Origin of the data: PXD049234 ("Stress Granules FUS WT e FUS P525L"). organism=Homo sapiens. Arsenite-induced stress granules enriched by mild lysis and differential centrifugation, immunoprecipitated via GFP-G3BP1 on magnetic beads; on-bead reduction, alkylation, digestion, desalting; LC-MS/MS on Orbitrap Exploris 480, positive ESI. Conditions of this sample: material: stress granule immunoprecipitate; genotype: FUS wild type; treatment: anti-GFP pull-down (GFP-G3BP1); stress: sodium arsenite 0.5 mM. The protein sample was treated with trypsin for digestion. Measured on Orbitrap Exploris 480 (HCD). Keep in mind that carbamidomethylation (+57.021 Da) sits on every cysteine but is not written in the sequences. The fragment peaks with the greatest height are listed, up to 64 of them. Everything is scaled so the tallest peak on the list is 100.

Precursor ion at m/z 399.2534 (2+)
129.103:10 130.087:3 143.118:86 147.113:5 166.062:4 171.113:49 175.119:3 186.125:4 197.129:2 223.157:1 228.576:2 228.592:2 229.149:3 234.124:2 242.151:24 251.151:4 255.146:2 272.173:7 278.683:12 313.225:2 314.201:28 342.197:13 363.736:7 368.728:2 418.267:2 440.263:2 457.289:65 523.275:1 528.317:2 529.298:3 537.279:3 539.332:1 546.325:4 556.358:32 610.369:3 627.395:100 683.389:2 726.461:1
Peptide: AVAVGKPR
Assignment confidence: 99%
Explained intensity: 86%
Backbone bonds with an ion: 6 of 7
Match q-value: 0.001
Protein: Serine/threonine-protein phosphatase PGAM5, mitochondrial (PGAM5, Q96HS1)
Protein's organism: Homo sapiens
Neutral mass: 796.492 Da
Residues the ladder does not order: G5-K6
Annotation: a(2) = 143.12; b(2) = 171.11; y(1) = 175.12; int GK = 186.13; y(4)++ = 229.15; b(3) = 242.15; y(2)-NH3 = 255.15; y(2) = 272.17; y(5)++ = 278.68; y(6)++ = 314.20; y(7)++ = 363.74; y(4)-NH3 = 440.26; y(4) = 457.29; y(5)-NH3 = 539.33; y(5) = 556.36; y(6)-NH3 = 610.37; y(6) = 627.40; y(7) = 726.46